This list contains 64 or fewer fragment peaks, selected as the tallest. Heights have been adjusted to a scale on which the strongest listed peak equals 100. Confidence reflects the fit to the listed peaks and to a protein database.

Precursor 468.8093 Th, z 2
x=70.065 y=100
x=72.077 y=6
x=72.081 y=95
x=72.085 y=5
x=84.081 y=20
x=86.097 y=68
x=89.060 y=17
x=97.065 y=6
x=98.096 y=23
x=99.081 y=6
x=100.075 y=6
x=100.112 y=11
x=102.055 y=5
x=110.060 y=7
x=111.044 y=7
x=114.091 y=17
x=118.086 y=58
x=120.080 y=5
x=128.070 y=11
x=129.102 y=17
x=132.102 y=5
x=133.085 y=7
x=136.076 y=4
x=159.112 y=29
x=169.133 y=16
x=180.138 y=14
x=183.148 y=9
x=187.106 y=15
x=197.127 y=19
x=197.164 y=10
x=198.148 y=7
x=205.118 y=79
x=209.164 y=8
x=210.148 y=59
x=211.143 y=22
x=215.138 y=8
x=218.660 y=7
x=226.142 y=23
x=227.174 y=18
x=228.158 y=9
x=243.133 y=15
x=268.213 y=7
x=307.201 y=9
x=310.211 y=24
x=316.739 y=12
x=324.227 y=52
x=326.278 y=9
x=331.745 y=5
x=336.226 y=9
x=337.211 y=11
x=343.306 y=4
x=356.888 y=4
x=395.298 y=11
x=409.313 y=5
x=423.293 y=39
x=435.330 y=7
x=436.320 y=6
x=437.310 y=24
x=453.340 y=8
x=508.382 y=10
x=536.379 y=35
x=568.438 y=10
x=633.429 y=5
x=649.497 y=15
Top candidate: VPLIIPVSV 0.99
PTMs: none
Chemical formula: C46H81N9O11
Error: -1.6 ppm
Bonds covered: 7 of 8
Protein: Mitotic deacetylase-associated SANT domain protein (MIDEAS, Q6PJG2)
Position in protein: 523-531
Protein's organism: Homo sapiens
Residues the ladder does not order: V1-P2
Interpreted peaks: 118.086 -> y1 +V, 205.118 -> y2 +S, 197.127 -> b2 +VP, 310.211 -> b3 +L, 423.293 -> b4 +I, 536.379 -> b5 +I, 633.429 -> b6 +P, 100.075 -> y1-H2O, 187.106 -> y2-H2O, 169.133 -> a2, 395.298 -> a4, 508.382 -> a5, 183.148 -> internal PL-CO, 211.143 -> internal PL, 227.174 -> internal LI, 324.227 -> internal PLI, 437.310 -> internal PLII, 70.065 -> imm(P), 72.081 -> imm(V), 86.097 -> imm(L/I)

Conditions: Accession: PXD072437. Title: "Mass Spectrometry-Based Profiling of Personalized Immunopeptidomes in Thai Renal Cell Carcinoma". The sample under study is from Homo sapiens. Conditions of this sample: material: kidney tumour tissue; clinical group: renal cell carcinoma; extract: HLA class I immunopeptides (W6/32 immunoprecipitation); fraction: 8. No enzymatic digestion preceded the measurement of these peptides. Instrument used: Q Exactive HF.